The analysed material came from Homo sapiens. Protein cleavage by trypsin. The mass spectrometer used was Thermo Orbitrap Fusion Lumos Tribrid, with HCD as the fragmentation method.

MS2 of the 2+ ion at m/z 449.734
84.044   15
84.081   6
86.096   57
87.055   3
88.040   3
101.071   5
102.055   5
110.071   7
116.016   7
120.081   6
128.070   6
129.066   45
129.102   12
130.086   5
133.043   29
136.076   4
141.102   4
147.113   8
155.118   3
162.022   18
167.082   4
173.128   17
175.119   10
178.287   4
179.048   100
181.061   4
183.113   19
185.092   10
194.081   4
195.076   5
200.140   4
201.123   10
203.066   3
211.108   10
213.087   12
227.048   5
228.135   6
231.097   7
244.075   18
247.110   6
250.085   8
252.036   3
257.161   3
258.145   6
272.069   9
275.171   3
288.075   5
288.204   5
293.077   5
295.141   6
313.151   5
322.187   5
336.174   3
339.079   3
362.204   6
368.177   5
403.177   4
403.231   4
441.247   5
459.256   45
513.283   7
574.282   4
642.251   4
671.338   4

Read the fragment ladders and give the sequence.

Converting the precursor at m/z 449.734 (2+) to neutral mass gives 897.453 Da.

y ions: C-terminus first, starting mass water plus a proton (19.018):
y1 147.113: +128.095 = K
y2 275.171: +128.058 = Q
y3 362.204: +87.033 = S
y4 459.256: +97.052 = P
y5 574.282: +115.026 = D
y6 671.338: +97.056 = P
Delta (MH+ - last y): 227.12 = a gap consistent with A + R, or L/I + N, or Q + V

Partial sequence: [227.12 Da]PDPSQK.

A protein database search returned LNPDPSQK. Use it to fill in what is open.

227.12: LN, 227.127 by calculation
Its calculated mass is 897.456 Da, and the precursor gives 897.453.

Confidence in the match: 0.99
Peak identities: 84.044 = immonium Q-17; 84.081 = immonium K-17; 86.096 = immonium L/I; 87.055 = immonium N; 88.040 = immonium D; 101.071 = immonium Q; 129.102 = y1-18; 130.086 = y1-17; 147.113 = y1; 200.140 = a2; 211.108 = b2-17; 228.135 = b2; 257.161 = y2-18; 258.145 = y2-17; 275.171 = y2; 295.141 = internal PSQ-18; 313.151 = internal PSQ; 336.174 = y6^2+; 362.204 = y3; 441.247 = y4-18; 459.256 = y4; 574.282 = y5; 671.338 = y6